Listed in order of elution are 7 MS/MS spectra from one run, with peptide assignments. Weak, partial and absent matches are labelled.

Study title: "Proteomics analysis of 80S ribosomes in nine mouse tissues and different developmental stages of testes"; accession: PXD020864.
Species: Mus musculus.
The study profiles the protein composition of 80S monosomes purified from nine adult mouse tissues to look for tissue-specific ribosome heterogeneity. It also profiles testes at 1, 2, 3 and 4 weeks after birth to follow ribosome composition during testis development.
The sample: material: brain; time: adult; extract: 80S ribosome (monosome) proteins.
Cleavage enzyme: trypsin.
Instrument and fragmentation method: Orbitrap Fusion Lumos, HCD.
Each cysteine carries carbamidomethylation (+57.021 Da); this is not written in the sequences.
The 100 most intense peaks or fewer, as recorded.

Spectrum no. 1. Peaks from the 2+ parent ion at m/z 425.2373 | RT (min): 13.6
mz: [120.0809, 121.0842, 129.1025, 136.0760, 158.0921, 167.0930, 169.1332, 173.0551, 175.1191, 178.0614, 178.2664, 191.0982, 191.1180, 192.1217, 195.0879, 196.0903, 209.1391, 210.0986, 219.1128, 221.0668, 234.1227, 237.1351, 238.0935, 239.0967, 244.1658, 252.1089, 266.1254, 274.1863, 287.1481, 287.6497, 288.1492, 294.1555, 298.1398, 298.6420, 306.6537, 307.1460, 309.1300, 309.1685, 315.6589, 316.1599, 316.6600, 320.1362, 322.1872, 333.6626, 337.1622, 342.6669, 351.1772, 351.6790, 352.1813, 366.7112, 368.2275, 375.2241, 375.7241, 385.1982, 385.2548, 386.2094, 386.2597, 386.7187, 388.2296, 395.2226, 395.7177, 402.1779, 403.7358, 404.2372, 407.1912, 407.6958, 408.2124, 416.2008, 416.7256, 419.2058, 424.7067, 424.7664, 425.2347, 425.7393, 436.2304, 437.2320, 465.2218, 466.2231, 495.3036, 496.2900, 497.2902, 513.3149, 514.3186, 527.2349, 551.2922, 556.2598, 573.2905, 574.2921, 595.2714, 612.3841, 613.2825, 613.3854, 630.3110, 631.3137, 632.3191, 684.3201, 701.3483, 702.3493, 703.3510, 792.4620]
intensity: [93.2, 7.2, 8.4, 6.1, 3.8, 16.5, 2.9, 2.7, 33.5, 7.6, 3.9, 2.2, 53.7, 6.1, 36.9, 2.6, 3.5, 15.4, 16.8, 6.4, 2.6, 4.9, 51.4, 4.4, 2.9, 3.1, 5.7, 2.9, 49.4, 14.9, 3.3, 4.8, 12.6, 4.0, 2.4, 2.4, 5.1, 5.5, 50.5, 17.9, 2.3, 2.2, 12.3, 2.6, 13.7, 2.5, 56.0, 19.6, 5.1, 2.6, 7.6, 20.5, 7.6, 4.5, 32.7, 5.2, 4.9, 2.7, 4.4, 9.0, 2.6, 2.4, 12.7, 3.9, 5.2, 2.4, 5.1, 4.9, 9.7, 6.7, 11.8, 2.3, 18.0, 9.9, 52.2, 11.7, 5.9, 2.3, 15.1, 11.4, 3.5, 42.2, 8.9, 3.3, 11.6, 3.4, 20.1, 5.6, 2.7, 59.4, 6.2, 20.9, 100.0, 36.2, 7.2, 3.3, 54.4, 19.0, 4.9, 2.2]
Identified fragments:
y1 +R	175.1191
y3 +PI	385.2548
y4 +Q	513.3149
y5 +V	612.3841
y6^2+ +H	375.2241
b2 +(carb)-GH	238.0935
b3 +V	337.1622
b4 +Q	465.2218
y1-NH3	158.0921
y3-NH3	368.2275
y4-H2O	495.3036
y4-NH3	496.2900
y6-NH3^2+	366.7112
a2	210.0986
a3	309.1685
parent-NH3^2+	416.7256
b2 13C	239.0967
y6^2+ 13C	375.7241
y3 13C	386.2597
b4 13C	466.2231
y4-NH3 13C	497.2902
y4 13C	514.3186
y5 13C	613.3854
Leading candidate: (carb)-GHVQPIR [moderate, 80%]
Precursor neutral mass: 848.460 Da

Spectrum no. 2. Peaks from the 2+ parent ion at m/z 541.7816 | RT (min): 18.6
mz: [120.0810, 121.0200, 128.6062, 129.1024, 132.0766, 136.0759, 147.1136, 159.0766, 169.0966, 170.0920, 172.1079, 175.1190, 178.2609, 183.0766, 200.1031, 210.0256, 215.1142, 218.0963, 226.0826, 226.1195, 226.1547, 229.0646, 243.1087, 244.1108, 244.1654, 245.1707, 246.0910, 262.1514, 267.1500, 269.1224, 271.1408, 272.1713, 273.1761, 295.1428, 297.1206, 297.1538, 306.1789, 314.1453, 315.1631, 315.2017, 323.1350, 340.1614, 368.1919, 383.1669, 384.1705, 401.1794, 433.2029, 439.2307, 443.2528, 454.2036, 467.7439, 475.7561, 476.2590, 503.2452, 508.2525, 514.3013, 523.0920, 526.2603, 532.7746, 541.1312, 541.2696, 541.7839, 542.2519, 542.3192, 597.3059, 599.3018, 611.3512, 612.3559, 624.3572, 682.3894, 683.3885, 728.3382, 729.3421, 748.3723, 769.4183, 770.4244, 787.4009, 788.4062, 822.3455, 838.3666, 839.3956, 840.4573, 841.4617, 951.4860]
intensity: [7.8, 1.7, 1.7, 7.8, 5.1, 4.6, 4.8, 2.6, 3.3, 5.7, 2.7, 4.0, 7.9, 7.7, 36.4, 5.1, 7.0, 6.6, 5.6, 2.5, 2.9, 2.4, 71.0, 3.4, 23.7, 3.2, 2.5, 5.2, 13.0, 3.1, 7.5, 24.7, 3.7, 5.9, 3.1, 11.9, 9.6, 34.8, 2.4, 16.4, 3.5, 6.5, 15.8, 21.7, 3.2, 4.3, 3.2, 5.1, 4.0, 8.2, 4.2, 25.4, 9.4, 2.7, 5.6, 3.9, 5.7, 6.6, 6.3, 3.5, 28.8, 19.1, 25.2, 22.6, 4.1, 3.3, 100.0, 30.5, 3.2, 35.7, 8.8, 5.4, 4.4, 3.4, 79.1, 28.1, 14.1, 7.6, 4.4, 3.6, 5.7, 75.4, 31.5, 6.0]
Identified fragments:
y1 +K	147.1136
y2 +P	244.1654
y3 +A	315.2017
y5 +AQ	514.3013
y6 +P	611.3512
y6^2+	306.1789
y7 +A	682.3894
y8 +S	769.4183
y9 +A	840.4573
b2 +(carb)-AQ	243.1087
b3 +A	314.1453
b4 +S	401.1794
b9	839.3956
y1-H2O	129.1024
y2-H2O	226.1547
y10-NH3	951.4860
y10-H2O^2+	475.7561
b2-NH3	226.0826
b3-NH3	297.1206
b4-H2O	383.1669
b5-H2O	454.2036
a2	215.1142
parent-H2O^2+	532.7746
parent^2+	541.7839
int(AS)	159.0766
int(AP)	169.0966
int(QA-CO)	172.1079
int(QA)	200.1031
int(AQA)	271.1408
int(PAQ)	297.1538
int(APAQ)	368.1919
b2 13C	244.1108
y2 13C	245.1707
b4-H2O 13C	384.1705
y10-H2O^2+ 13C	476.2590
y6 13C	612.3559
y7 13C	683.3885
y8 13C	770.4244
y9 13C	841.4617
Leading candidate: (carb)-AQASAPAQAPK [moderate, 80%]
Precursor neutral mass: 1081.549 Da

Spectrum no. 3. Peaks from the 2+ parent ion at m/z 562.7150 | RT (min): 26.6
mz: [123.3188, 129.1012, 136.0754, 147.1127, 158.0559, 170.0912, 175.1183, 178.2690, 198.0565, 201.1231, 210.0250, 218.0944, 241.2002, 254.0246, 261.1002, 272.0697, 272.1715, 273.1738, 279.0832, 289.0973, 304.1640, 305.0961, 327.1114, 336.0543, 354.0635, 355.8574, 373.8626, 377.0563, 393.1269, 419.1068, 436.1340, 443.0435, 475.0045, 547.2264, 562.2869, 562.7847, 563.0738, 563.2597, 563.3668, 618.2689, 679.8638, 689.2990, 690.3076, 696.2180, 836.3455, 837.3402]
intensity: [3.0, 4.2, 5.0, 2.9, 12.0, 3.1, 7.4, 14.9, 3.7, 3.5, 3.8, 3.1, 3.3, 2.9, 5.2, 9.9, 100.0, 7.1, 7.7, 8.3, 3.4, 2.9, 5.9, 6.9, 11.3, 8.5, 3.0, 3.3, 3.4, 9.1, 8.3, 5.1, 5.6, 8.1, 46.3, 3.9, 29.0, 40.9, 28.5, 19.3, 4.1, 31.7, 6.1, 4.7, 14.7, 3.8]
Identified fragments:
y1 +R	175.1183
y2 +P	272.1715
y4 +CD	547.2264
y5 +A	618.2689
y6 +A	689.2990
y7 +M(ox)	836.3455
b1 +(carb)-N	158.0559
b2 +M	289.0973
b3 +M(ox)	436.1340
b2-NH3	272.0697
b3-NH3	419.1068
a2	261.1002
int(MM(ox))	279.0832
y2 13C	273.1738
y6 13C	690.3076
Leading candidate: (carb)-NMM(ox)AACDPR [moderate, 75%]
Precursor neutral mass: 1123.415 Da

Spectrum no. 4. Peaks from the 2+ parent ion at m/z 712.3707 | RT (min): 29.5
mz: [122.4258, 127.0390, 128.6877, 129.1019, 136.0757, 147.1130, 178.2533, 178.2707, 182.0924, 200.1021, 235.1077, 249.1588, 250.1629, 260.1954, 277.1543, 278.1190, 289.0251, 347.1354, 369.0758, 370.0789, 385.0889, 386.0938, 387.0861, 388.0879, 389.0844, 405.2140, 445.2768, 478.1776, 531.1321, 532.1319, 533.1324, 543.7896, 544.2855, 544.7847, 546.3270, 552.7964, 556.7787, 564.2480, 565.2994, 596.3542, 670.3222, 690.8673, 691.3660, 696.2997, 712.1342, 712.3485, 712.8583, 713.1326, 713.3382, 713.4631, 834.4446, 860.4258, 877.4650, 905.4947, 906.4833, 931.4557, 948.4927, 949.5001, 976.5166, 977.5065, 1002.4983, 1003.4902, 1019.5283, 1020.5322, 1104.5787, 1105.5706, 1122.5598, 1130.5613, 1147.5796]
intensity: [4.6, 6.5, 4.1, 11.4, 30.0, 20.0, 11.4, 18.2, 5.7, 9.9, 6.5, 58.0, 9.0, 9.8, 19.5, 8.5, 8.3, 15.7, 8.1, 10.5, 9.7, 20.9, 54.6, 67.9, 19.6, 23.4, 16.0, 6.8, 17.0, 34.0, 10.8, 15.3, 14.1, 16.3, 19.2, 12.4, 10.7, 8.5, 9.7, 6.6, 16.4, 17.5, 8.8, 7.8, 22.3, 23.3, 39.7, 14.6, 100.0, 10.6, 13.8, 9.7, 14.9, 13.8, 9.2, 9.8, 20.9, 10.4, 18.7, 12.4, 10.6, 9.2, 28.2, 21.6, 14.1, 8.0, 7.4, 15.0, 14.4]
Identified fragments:
y1 +K	147.1130
y2 +I	260.1954
y4 +GQ	445.2768
y5 +T	546.3270
y7 +CK(carb)	877.4650
y8 +A	948.4927
y9 +A	1019.5283
y10 +Q	1147.5796
b2 +YI	277.1543
b3 +Q	405.2140
y1-H2O	129.1019
y7-NH3	860.4258
y8-NH3	931.4557
y9-NH3	1002.4983
y10-NH3	1130.5613
y10-H2O^2+	565.2994
a2	249.1588
imm. Y	136.0757
a2 13C	250.1629
y8 13C	949.5001
y9 13C	1020.5322
Leading candidate: YIQAACK(carb)TGQIK [high, 90%]
PTMs: carbamylation on K7; Precursor error: -1.5 ppm; Cleavages seen: 8 of 11; Precursor neutral mass: 1422.727 Da

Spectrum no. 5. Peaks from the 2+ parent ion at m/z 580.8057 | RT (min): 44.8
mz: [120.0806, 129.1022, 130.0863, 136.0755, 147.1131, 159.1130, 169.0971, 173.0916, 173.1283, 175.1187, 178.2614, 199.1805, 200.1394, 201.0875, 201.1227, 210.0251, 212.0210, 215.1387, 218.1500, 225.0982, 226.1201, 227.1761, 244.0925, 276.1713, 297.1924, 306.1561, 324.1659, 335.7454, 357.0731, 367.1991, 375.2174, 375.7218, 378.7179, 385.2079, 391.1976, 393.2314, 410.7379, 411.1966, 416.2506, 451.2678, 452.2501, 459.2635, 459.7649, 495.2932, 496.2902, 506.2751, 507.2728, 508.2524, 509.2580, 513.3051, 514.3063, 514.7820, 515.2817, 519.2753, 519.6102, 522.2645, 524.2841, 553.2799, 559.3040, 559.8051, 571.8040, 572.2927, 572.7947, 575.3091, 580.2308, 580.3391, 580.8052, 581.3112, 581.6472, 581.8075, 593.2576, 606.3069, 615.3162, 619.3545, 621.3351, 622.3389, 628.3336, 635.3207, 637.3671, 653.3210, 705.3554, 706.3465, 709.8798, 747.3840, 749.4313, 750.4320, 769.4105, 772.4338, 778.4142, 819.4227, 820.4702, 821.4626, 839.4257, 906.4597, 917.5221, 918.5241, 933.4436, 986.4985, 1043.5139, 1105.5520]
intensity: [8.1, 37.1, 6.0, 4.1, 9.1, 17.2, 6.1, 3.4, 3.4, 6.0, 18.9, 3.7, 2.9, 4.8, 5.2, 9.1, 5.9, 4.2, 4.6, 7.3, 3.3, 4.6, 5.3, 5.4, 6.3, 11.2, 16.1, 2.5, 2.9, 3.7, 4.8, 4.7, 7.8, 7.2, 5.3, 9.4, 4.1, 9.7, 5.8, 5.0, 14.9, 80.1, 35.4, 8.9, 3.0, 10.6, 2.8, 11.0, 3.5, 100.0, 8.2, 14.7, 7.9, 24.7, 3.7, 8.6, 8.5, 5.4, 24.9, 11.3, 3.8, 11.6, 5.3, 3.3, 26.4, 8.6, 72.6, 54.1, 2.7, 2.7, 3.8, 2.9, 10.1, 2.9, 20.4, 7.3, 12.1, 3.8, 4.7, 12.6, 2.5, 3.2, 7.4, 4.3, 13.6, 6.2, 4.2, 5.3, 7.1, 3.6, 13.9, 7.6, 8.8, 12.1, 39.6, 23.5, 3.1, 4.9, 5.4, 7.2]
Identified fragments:
y1 +R	175.1187
y4 +DAF	508.2524
y5 +I	621.3351
y6 +K	749.4313
y6^2+	375.2174
y7 +A	820.4702
y7^2+	410.7379
y8 +P	917.5221
y8^2+	459.2635
b2 +(carb)-AE	244.0925
b8	839.4257
b9 +F	986.4985
y9-H2O^2+	514.7820
b5-H2O	522.2645
parent-H2O^2+	571.8040
parent-NH3^2+	572.2927
parent^2+	580.8052
int(PAK)	297.1924
imm. F	120.0806
y8^2+ 13C	459.7649
y4 13C	509.2580
y9-H2O^2+ 13C	515.2817
parent-NH3^2+ 13C	572.7947
parent^2+ 13C	581.3112
parent^2+ 13C2	581.8075
y5 13C	622.3389
y6 13C	750.4320
y8 13C	918.5241
Leading candidate: (carb)-AEPAKIDAFR [moderate, 75%]
Precursor neutral mass: 1159.597 Da

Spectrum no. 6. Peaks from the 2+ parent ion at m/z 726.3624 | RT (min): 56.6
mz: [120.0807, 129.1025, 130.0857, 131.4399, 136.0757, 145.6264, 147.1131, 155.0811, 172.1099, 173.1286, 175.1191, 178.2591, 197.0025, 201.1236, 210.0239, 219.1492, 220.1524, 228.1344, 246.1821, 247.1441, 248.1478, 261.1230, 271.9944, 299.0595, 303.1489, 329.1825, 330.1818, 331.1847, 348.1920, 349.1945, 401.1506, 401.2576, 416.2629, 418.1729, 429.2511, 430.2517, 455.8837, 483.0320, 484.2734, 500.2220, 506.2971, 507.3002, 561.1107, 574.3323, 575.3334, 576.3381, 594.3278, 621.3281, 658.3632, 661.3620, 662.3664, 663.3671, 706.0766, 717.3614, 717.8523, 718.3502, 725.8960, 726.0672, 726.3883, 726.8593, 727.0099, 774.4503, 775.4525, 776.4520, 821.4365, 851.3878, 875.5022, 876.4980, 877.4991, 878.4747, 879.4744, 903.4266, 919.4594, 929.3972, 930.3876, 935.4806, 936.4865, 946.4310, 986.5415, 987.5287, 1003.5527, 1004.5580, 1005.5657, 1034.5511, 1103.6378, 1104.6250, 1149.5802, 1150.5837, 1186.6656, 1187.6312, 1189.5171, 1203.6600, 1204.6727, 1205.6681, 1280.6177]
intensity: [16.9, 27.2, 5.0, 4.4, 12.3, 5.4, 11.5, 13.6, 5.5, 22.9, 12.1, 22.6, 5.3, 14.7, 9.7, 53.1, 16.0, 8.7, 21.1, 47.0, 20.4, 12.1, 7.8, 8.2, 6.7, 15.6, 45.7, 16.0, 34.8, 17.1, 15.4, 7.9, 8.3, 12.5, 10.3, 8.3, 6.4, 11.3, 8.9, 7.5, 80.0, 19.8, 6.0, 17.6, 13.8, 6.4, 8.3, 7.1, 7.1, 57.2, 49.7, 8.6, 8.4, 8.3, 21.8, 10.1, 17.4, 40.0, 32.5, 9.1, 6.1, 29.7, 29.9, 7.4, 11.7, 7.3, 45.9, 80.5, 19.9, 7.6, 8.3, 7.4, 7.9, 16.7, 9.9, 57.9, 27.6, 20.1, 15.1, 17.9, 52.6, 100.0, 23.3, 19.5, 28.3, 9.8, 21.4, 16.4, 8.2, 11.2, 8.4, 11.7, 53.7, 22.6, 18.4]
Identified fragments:
y1 +K	147.1131
y2 +V	246.1821
y4 +PY	506.2971
y5 +D	621.3281
y7 +LS	821.4365
y8 +G	878.4747
y9 +G	935.4806
y10 +V	1034.5511
y11 +D	1149.5802
y12 +M	1280.6177
b1 +(carb)-K	172.1099
b2 +M	303.1489
b3 +D	418.1729
b9	946.4310
y1-H2O	129.1025
y1-NH3	130.0857
b3-NH3	401.1506
b4-NH3	500.2220
b9-NH3	929.3972
b11-NH3	1189.5171
parent-H2O^2+	717.3614
parent-NH3^2+	717.8523
int(GGL)	228.1344
imm. Y	136.0757
y4 13C	507.3002
parent-NH3^2+ 13C	718.3502
y8 13C	879.4744
y9 13C	936.4865
y11 13C	1150.5837
Leading candidate: (carb)-KMDVGGLSDPYVK [moderate, 80%] or K(carb)MDVGGLSDPYVK [very low, 10%]
Positional isomers that this scan does not fully resolve.
Precursor neutral mass: 1450.710 Da

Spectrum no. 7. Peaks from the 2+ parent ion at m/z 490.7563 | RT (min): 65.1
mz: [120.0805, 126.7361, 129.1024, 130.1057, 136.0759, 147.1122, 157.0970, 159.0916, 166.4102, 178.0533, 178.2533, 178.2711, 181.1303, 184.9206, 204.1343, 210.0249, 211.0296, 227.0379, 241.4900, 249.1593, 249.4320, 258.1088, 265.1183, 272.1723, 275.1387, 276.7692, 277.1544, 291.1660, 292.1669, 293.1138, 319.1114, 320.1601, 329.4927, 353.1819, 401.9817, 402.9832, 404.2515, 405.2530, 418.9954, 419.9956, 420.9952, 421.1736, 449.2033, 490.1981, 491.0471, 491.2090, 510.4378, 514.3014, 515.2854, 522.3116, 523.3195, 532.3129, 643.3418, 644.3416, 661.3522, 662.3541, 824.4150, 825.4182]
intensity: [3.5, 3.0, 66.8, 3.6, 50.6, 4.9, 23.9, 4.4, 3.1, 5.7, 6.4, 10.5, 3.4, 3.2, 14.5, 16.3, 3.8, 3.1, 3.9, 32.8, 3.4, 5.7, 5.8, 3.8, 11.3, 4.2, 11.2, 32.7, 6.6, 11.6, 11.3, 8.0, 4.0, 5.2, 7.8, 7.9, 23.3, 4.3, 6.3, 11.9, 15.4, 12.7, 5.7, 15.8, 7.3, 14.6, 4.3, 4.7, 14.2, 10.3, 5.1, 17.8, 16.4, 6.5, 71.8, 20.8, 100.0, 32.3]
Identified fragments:
y1 +K	147.1122
y2 +G	204.1343
y3 +S	291.1660
y4 +L	404.2515
y5 +Q	532.3129
y6 +E	661.3522
y7 +Y	824.4150
b1 +(carb)-L	157.0970
b2 +Y	320.1601
b3 +E	449.2033
y5-H2O	514.3014
y5-NH3	515.2854
y6-H2O	643.3418
a1	129.1024
int(EQ)	258.1088
int(YE-CO)	265.1183
int(YE)	293.1138
int(YEQ)	421.1736
imm. Y	136.0759
a1 13C	130.1057
y3 13C	292.1669
y4 13C	405.2530
y6-H2O 13C	644.3416
y6 13C	662.3541
y7 13C	825.4182
Leading candidate: (carb)-LYEQLSGK [high, 85%]
PTMs: carbamylation on the N-terminus; Precursor error: +0.6 ppm; Cleavages seen: 7 of 7; Protein: Phosphatidylethanolamine-binding protein 1 (Pebp1, P70296); Organism: Mus musculus; Precursor neutral mass: 979.498 Da